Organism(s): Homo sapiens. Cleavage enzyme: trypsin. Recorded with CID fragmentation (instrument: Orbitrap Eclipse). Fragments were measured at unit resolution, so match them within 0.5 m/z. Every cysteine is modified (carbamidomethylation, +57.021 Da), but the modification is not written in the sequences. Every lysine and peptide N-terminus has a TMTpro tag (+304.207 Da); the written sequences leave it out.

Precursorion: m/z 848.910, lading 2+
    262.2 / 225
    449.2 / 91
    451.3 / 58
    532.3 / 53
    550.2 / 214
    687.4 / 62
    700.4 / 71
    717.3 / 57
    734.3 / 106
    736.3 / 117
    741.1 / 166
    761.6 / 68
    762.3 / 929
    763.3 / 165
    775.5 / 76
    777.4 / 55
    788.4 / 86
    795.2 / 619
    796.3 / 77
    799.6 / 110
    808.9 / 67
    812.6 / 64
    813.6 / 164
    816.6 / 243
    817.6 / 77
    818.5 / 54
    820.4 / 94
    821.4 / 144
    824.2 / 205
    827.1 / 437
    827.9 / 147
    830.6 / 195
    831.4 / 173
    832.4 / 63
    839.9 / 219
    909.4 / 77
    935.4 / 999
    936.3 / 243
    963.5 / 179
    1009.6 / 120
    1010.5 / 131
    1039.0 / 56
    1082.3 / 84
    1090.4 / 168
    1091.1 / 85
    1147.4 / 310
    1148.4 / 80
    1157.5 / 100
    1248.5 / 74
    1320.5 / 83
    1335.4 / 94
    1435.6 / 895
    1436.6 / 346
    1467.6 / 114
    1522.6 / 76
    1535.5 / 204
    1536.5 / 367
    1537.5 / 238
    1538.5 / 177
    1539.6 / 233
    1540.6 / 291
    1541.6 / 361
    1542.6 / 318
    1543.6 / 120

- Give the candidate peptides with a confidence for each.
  {"GSTPDFTFYDSR": "99%"}

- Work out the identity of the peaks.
  262.2  y2
449.2  b2
532.3  b3-H2O
550.2  b3
687.4  y5
734.3  a5
762.3  b5
763.3  b5 M+1
788.4  y6
839.9  precursor-H2O++
909.4  b6
935.4  y7
936.3  y7 M+1
1010.5  b7
1147.4  y9
1148.4  y9 M+1
1157.5  b8
1248.5  y10
1320.5  b9
1335.4  y11
1435.6  b10
1436.6  b10 M+1
1522.6  b11

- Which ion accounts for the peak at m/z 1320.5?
  The peak at m/z 1320.5 is b9: the first 9 residues (GSTPDFTFY), charge 1+.